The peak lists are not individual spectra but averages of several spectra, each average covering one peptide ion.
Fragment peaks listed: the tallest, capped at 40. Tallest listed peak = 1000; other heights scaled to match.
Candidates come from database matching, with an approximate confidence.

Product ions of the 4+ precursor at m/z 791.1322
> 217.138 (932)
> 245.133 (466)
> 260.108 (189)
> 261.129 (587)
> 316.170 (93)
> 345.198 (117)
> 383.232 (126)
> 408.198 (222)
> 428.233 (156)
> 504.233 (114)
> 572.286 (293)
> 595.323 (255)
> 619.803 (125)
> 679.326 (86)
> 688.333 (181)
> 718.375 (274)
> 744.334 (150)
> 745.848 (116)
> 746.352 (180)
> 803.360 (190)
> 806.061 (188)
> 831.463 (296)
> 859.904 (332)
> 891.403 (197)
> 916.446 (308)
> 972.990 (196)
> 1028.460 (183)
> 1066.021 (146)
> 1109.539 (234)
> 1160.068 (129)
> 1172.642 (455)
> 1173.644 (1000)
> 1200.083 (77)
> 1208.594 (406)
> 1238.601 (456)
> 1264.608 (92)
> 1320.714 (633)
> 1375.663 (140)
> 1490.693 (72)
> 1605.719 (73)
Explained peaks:
572.286,y4
744.334,y6 +GD
891.403,y7 +F
1028.460,y8 +H
1238.601,y10 +PL
619.803,y10(2+)
1375.663,y11 +H
688.333,y11(2+)
1490.693,y12 +D
745.848,y12(2+)
1605.719,y13 +D
803.360,y13(2+)
859.904,y14(2+) +I
916.446,y15(2+) +L
972.990,y16(2+) +L
1066.021,y18(2+) +GE
1109.539,y19(2+) +S
1160.068,y20(2+) +T
1208.594,y21(2+) +P
806.061,y21(3+)
245.133,b2 +ML
316.170,b3 +A
504.233,b5 +GM
679.326,y11-18(2+)
1200.083,y21-17(2+)
217.138,a2
260.108,internal AGM
746.352,y12(2+)+i
Suggested sequence: MLAGMIEPTSGELLIDDHPLHFGDYSFR (confidence 0.99)
PTMs: none; Elemental formula: C142H213N35O43S2; Monoisotopic mass: 3160.4998 Da; Taxon: Escherichia coli

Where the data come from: Origin (species): Escherichia coli. How were the ions fragmented? By HCD.